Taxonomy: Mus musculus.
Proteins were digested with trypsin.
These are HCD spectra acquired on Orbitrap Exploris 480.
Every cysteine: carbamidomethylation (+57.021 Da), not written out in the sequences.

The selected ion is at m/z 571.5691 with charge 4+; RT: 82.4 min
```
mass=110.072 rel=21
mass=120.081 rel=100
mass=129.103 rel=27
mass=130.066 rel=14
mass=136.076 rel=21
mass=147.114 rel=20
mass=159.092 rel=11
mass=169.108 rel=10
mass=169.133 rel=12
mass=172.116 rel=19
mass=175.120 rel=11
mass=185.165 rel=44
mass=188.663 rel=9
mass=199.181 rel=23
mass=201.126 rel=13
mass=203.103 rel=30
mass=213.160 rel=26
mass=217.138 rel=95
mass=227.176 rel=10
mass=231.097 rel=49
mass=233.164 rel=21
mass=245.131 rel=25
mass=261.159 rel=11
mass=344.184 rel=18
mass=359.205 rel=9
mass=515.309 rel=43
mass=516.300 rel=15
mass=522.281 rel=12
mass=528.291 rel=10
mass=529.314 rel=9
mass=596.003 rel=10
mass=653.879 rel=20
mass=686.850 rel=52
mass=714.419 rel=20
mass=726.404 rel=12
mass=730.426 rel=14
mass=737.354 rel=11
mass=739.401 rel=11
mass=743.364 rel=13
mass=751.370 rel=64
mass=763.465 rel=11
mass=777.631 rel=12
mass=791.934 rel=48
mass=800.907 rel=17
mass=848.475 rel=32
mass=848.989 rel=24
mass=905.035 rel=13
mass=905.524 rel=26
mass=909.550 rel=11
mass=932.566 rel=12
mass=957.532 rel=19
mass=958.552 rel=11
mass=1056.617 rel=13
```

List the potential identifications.
MLTELLFELHVAATPDKLNK
Certainty: high, 99%

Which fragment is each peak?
[(120.081, "imm. F"), (217.138, "a2"), (791.934, "y14 2+"), (848.475, "b7"), (129.103, "y1-H2O"), (245.131, "b2"), (110.072, "imm. H"), (147.114, "y1"), (714.419, "y6"), (653.879, "y12 2+"), (957.532, "y9"), (344.184, "internal LTE"), (905.035, "y16 2+"), (1056.617, "y10"), (261.159, "y2"), (528.291, "y14 3+")]